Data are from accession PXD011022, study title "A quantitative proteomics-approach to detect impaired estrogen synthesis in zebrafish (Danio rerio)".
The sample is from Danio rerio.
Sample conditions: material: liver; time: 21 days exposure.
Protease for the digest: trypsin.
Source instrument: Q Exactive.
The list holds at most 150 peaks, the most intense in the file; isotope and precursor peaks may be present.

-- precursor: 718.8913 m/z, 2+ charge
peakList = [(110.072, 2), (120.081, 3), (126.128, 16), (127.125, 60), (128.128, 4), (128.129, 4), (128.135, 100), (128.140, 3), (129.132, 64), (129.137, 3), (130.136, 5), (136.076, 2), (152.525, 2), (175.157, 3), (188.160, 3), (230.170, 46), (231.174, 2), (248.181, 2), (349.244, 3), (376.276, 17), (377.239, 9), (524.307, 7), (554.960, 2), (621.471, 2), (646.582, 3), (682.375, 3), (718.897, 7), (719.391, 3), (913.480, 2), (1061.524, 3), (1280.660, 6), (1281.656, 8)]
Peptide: [TMT6plex]-FFTGYTDK[TMT6plex]
Confidence: 99%
PTMs: a TMT 6/10/11-plex tag on the N-terminus and a TMT 6/10/11-plex tag on K8
Chemical formula: C63[13C]8H103N11[15N]2O18
Calculated monoisotopic mass: 1435.7753 Da
Error: -5.1 ppm
Intensity explained: 91%
Cleavages seen: 4 of 7
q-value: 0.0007
From protein: glucuronosyltransferase (ugt1ab, F1R1P2)
Protein's organism: Danio rerio
Neutral mass: 1435.768 Da
Order taken from the database: T3-G4, Y5-D7
Labelled peaks:
120.081: imm. F
126.128: reporter ion
127.125: reporter ion
128.128: reporter ion
128.129: reporter ion
128.135: reporter ion
128.140: reporter ion
129.132: reporter ion
129.137: reporter ion
130.136: reporter ion
136.076: imm. Y
230.170: cleaved tag
231.174: cleaved tag+i
349.244: a1
376.276: y1
377.239: b1
524.307: b2
682.375: b4
718.897: precursor(2+)
913.480: y6
1061.524: b7